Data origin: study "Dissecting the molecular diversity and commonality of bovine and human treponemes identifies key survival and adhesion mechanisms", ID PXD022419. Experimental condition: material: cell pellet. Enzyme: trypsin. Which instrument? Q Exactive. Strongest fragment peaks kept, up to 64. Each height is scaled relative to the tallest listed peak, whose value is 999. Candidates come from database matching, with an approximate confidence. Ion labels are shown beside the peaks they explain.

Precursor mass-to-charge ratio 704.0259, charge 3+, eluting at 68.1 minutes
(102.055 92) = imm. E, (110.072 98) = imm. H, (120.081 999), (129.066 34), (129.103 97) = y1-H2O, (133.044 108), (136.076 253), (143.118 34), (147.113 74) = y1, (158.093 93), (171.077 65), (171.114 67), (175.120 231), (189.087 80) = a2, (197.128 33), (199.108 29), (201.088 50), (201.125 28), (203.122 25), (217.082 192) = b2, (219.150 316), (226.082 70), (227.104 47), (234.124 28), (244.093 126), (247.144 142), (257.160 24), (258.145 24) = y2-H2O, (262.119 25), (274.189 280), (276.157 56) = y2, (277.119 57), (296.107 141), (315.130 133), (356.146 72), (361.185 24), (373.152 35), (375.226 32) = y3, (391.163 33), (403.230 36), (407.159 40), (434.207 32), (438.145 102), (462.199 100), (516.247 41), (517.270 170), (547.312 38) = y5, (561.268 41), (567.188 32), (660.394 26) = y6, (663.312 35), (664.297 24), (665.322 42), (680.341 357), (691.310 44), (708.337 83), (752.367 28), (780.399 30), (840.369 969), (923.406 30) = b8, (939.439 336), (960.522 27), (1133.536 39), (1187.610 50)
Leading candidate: TDTPEEIHEVDALITAVEK
Probability: 90%
Mods: none
Elemental formula: C91H148N22O35
Monoisotopic mass: 2109.0477 Da
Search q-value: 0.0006
Measured neutral mass: 2109.056 Da
Order taken from the database: T1-D2, T3-H8, E9-L13, T15-A16
Probably mixed in: FVAENFFENAVC(+57.02)YNEVR, 3+, precursor 703.33. Ions: y1 175.120, b2 247.144, y2 274.189, y3 403.230, y4 517.270, b5 561.268, y5 680.341, b6 708.337, y6 840.369, y7 939.439